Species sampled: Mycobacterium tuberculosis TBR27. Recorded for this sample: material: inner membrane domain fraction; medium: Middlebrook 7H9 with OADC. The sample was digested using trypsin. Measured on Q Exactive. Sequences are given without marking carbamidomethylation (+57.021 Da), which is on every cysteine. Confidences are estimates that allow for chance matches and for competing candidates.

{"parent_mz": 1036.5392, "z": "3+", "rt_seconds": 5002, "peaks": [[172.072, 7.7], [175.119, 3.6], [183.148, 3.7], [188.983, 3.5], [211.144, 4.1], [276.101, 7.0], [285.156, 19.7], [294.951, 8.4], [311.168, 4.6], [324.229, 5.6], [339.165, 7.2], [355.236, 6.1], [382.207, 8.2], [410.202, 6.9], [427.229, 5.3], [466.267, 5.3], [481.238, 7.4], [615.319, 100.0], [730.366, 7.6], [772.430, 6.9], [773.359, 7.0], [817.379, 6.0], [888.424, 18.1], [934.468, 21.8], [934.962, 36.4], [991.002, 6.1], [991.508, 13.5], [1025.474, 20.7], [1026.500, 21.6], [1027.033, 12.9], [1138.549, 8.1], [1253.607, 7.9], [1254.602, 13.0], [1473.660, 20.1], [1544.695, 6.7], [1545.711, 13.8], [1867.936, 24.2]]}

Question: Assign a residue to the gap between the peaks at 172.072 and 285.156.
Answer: The step is 113.084; leucine or isoleucine (L/I) has residue mass 113.084 and matches it.

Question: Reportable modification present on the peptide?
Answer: Yes, modified as follows: oxidation on M7.

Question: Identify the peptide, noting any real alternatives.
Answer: {"GNLAAAM[+15.9949]QGLLALPLLAGYDIHASDPQSAGR": "99%"}

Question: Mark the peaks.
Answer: 175.119 -> y1; 615.319 -> y6; 817.379 -> y8; 888.424 -> y9; 1025.474 -> y10; 1138.549 -> y11; 1253.607 -> y12; 1473.660 -> y14; 1544.695 -> y15; 1867.936 -> y18; 934.468 -> y18++; 991.002 -> y19++; 172.072 -> b2; 285.156 -> b3; 427.229 -> b5; 773.359 -> b8; 339.165 -> b4-NH3; 410.202 -> b5-NH3; 481.238 -> b6-NH3; 183.148 -> int LP-CO; 211.144 -> int LP; 276.101 -> int M[+15.9949]Q; 324.229 -> int LPL; 355.236 -> int GLLA; 934.962 -> y18++ M+1; 991.508 -> y19++ M+1

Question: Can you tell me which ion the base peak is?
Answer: The ion y6 gives the peak at m/z 615.319; it corresponds to the last 6 residues (PQSAGR), charge 1+.

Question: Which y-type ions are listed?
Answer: y1, y6, y8, y9, y10, y11, y12, y14, y15, y18 and y19.

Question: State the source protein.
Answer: Proteasome subunit beta (prcB, P9WHT9), residues 146 to 176.

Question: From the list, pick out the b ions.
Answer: b2, b3, b5 and b8.